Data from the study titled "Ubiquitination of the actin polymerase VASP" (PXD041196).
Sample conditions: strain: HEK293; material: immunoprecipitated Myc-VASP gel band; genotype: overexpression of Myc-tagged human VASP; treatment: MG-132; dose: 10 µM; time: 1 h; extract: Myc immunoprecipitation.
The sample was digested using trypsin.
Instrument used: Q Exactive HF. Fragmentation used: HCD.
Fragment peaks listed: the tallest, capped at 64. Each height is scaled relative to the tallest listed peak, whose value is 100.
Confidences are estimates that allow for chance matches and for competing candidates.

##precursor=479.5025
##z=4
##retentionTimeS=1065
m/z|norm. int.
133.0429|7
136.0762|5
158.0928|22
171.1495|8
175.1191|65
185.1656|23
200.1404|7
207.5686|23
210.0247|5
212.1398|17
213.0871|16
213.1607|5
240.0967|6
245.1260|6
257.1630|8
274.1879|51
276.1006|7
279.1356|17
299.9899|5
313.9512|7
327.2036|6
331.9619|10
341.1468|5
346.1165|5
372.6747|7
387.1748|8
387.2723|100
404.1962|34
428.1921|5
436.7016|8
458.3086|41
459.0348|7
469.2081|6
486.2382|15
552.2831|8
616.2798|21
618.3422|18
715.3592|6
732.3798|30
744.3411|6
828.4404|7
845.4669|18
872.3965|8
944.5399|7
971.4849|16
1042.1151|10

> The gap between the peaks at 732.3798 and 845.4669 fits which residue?
Gap 113.0871: leucine or isoleucine (L/I), residue mass 113.0841.

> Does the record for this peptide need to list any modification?
Yes, the peptide is modified: oxidation on M2 and carbamidomethylation on C12.

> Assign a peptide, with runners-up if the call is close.
KM(ox)QPDQQVVINC(cam)AIVR, 0.99

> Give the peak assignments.
175.12 = y1, 274.19 = y2, 387.27 = y3, 458.31 = y4, 618.34 = y5, 732.38 = y6, 845.47 = y7, 944.54 = y8, 404.20 = b3, 616.28 = b5, 744.34 = b6, 372.67 = b6(2+), 872.40 = b7, 436.70 = b7(2+), 486.24 = b8(2+), 158.09 = y1-17, 257.16 = y2-17, 715.36 = y6-17, 828.44 = y7-17, 212.14 = b2-64, 387.17 = b3-17, 552.28 = b5-64, 428.19 = b7-17(2+), 185.17 = int VI-28, 213.09 = int PD, 213.16 = int VI, 276.10 = int M(ox)Q, 327.20 = int QVV, 341.15 = int QPD, 346.12 = int NC(cam)A, 469.21 = int QPDQ, 133.04 = imm(C(cam))

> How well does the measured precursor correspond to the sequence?
Calculated m/z: 479.5027; error: -0.3 ppm.

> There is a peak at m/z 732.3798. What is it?
That's y6 at m/z 732.3798, in other words the last 6 residues (NCAIVR), charge 1+.

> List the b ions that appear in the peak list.
b3, b5, b6, b7 and b8.

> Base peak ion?
m/z: 387.2723 | Ion: y3 | Description: the last 3 residues (IVR), charge 1+